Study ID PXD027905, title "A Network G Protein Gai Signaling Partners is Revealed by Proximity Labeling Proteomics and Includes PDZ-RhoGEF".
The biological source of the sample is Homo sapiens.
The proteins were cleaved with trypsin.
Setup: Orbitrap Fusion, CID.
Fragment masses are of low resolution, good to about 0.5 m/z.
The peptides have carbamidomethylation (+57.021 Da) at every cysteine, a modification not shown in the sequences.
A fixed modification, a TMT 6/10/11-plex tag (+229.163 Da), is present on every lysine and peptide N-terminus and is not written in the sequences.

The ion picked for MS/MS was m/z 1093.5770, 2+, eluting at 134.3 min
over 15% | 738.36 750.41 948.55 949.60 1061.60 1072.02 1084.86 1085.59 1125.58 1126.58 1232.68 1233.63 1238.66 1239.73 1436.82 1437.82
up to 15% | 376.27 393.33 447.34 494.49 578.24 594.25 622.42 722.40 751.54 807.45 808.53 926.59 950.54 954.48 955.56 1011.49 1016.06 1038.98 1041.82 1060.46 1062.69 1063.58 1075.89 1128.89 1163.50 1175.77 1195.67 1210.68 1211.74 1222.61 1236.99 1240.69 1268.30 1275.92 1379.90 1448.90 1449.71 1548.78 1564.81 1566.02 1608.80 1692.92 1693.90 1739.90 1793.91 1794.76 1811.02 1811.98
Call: YTQQGFGNLPICMAK
Probability: 99%
Monoisotopic mass: 2185.1430 Da
Precursor mass error: -1.6 ppm
Backbone bonds with an ion: 13 of 14
What each peak is: y1 376.27, b1 393.33, y2 447.34, b2 494.49, y3 578.24, a3 594.25, b3 622.42, a4 722.40, y4 738.36, b4 750.41, b4+i 751.54, b5 807.45, b5+i 808.53, a6 926.59, y6 948.55, y6+i 949.60, b6 954.48, b6+i 955.56, b7 1011.49, y7 1061.60, y7+i 1062.69, precursor-H2O^2 1084.86, b8 1125.58, b8+i 1126.58, y8 1175.77, a9 1210.68, y9 1232.68, y9+i 1233.63, b9 1238.66, b9+i 1239.73, y10 1379.90, y11 1436.82, y11+i 1437.82, b11 1448.90, b11+i 1449.71, y12 1564.81, b12 1608.80, y13 1692.92, y13+i 1693.90, b13 1739.90, b14 1811.02